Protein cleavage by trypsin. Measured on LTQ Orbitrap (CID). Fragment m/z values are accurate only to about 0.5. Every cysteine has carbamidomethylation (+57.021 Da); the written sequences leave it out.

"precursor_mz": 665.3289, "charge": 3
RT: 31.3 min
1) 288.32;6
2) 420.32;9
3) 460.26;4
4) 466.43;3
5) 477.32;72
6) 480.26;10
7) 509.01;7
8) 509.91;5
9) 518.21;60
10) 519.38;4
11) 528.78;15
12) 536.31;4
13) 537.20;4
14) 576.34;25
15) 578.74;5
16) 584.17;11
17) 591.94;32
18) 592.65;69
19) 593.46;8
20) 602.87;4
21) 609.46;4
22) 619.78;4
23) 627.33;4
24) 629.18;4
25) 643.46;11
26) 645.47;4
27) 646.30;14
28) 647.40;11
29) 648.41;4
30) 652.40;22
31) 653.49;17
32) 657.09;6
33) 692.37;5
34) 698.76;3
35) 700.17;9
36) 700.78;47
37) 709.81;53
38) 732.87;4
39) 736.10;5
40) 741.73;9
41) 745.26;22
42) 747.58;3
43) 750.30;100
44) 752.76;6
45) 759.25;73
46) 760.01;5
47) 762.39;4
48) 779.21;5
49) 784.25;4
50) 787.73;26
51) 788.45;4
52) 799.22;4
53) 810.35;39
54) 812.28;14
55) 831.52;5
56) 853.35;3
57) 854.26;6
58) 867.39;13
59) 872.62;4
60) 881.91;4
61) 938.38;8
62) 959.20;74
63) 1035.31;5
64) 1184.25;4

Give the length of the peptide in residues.
Length: 17 residues.

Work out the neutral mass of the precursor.
Multiplying (m/z − 1.00728) by 3 gives a neutral mass of 1992.965 Da.

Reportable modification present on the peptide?
Negative.

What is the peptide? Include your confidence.
FIHHYNFPQFSVGSTGR
Confidence: 99%

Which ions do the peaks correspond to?
  750.30 b12-H2O++
  959.20 b7
  759.25 b12++
  477.32 y5
  592.65 b9++
  518.21 y10++
  709.81 b11++
  700.78 b11-H2O++
  810.35 y8
  591.94 y11++
  787.73 b13++
  576.34 y6
  528.78 b8++
  646.30 y7-NH3
  812.28 b6
  867.39 y15++
  584.17 b9-H2O++ or b9-NH3++
  480.26 b7++
  420.32 y4
  938.38 y9
  831.52 b14++
  460.26 y5-NH3
  881.91 b15++

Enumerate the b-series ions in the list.
b6, b7, b8, b9, b11, b12, b13, b14 and b15.

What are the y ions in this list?
y4, y5, y6, y8, y9, y10, y11 and y15.